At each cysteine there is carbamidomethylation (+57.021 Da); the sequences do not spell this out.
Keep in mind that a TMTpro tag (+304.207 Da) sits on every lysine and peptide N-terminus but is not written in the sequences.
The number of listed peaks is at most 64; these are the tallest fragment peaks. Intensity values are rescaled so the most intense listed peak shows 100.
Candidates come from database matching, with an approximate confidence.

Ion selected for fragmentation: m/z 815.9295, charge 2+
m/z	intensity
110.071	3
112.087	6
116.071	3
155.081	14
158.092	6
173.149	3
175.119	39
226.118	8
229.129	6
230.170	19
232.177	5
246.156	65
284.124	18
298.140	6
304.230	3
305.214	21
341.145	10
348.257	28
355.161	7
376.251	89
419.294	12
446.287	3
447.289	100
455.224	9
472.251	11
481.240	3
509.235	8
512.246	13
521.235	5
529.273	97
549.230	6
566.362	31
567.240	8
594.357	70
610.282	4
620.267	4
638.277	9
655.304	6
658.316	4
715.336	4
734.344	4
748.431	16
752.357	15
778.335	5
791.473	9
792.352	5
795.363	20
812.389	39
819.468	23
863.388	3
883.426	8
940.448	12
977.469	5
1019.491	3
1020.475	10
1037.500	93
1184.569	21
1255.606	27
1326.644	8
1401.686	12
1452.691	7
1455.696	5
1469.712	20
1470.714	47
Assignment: AAFPGAPGEGPEAR, probability 0.99
Modifications: only the fixed ones; Molecular formula: C66[13C]7H112N18[15N]2O22; Theoretical neutral mass: 1629.8436 Da; Intensity explained: 82%; Bonds covered: 12 of 13; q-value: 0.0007; Source protein: Microtubule-associated protein tau (MAPT, P10636); Taxon: Homo sapiens; Neutral mass: 1629.844 Da; Order not shown by the fragments: P11-E12
Interpreted peaks:
447.289,b2
529.273,y5
1037.500,y11
376.251,b1
594.357,b3
246.156,y2
175.119,y1
812.389,y8
566.362,a3
348.257,a1
1255.606,y13
819.468,b6
1184.569,y12
305.214,tag ion
795.363,y8-NH3
284.124,internal PGE
748.431,b5
155.081,internal PG
512.246,y5-NH3
940.448,y10
419.294,a2
472.251,y4
341.145,internal PGEG
1020.475,y11-NH3
791.473,a6
455.224,y4-NH3
567.240,internal PGEGPE
226.118,internal PGA
883.426,y9
509.235,internal PGAPGE
355.161,internal APGE
298.140,internal PEA
229.129,y2-NH3
158.092,y1-NH3
112.087,imm. R-NH3
658.316,y6
715.336,y7
1019.491,y11-H2O

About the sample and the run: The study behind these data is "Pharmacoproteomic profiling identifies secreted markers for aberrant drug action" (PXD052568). The sample material stems from Homo sapiens. The sample: strain: HepaRG. The proteins underwent trypsin digestion.